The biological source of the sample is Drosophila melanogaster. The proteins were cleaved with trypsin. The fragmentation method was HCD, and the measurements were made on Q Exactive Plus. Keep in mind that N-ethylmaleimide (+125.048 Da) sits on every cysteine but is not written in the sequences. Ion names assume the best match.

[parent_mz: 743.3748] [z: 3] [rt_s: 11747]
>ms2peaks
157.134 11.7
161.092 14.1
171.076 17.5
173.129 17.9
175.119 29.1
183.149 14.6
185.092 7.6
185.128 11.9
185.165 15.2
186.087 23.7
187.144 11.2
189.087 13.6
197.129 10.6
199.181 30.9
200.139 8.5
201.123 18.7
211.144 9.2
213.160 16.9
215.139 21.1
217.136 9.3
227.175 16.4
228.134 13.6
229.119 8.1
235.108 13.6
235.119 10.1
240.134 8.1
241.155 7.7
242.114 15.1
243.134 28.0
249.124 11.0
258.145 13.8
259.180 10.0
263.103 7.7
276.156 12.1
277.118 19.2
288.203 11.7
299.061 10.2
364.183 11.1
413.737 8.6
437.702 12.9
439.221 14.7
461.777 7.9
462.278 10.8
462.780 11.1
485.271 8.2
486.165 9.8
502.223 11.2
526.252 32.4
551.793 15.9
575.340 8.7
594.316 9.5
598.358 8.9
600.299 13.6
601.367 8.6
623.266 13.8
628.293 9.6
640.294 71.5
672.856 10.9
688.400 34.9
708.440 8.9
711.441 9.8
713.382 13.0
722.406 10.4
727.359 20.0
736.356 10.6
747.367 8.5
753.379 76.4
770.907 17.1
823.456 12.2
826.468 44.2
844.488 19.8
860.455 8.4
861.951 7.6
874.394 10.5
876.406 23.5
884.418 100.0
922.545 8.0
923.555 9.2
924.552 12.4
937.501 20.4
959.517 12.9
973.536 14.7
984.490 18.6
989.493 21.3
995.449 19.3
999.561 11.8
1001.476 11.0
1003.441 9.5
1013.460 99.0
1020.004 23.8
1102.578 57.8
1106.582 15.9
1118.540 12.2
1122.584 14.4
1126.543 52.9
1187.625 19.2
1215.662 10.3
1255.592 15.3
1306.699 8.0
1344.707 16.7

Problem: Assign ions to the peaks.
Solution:
  276.156 y2
  439.221 y3
  526.252 y4
  640.294 y5
  753.379 y6
  884.418 y7
  1013.460 y8
  1126.543 y9
  1255.592 y10
  628.293 y10^2+
  1001.476 y16^2+
  227.175 b2
  598.358 b5
  711.441 b6
  826.468 b7
  413.737 b7^2+
  973.536 b8
  1102.578 b9
  551.793 b9^2+
  1215.662 b10
  1344.707 b11
  672.856 b11^2+
  258.145 y2-H2O
  623.266 y5-NH3
  736.356 y6-NH3
  995.449 y8-H2O
  199.181 a2
  200.139 int NL-CO
  201.123 int LD-CO
  215.139 int EL-CO
  228.134 int NL
  229.119 int LD
  235.108 int DF-CO
  243.134 int EL
  249.124 int FE-CO
  263.103 int DF
  277.118 int FE
  485.271 int LKEN

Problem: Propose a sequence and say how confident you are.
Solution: ILKENLDFELEMLNSYEK
ID confidence: 99%

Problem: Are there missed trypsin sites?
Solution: The count is 1, after K3.

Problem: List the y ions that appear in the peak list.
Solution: y2, y3, y4, y5, y6, y7, y8, y9, y10 and y16.